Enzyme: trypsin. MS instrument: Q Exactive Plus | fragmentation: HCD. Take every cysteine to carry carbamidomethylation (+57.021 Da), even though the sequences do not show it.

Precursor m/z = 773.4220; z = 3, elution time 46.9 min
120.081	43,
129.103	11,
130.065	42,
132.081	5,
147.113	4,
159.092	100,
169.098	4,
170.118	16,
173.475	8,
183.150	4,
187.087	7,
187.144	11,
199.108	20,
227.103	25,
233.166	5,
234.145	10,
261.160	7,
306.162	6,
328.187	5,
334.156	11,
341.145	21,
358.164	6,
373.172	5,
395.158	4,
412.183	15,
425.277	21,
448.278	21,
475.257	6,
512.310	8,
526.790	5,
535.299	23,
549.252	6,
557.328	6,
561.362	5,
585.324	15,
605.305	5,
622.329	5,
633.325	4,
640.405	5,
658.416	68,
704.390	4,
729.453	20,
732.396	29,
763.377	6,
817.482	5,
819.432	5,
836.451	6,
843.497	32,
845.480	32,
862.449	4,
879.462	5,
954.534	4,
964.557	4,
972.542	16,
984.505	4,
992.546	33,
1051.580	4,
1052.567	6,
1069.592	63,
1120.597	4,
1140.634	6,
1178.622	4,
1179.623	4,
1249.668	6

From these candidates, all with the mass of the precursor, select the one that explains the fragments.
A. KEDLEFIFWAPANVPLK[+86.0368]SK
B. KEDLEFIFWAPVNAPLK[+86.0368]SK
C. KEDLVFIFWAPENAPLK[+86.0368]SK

C, sequence KEDLVFIFWAPENAPLK[+86.0368]SK. Matched b and y fragment ions: 8 for A, 10 for B and 19 for C.

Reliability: 0.90
What each peak is: 120.08: Imm-F | 129.10: y1-H2O | 147.11: y1 | 159.09: Imm-W | 169.10: int. AP | 187.09: b3^2 | 199.11: int. PE-CO | 227.10: int. PE | 233.17: int. FI-CO | 234.15: y2 | 261.16: int. FI | 306.16: int. FW-CO | 328.19: int. DLV | 334.16: int. FW | 341.15: int. PEN | 358.16: int. EDL | 373.17: b3 | 412.18: int. APEN | 425.28: int. PLK[+86.0368] | 448.28: y3 | 475.26: int. DLVF | 512.31: int. PLK[+86.0368]S | 526.79: y9-NH3^2 | 535.30: y9^2 | 557.33: a5 | 561.36: y4 | 585.32: b5 | 640.41: y5-H2O | 658.42: y5 | 729.45: y6 | 732.40: b6 | 817.48: a7 | 843.50: y7 | 845.48: b7 | 954.53: y8-H2O | 964.56: a8 | 972.54: y8 | 992.55: b8 | 1051.58: y9-H2O | 1052.57: y9-NH3 | 1069.59: y9 | 1140.63: y10 | 1178.62: b9 | 1179.62: b9 iso1 | 1249.67: b10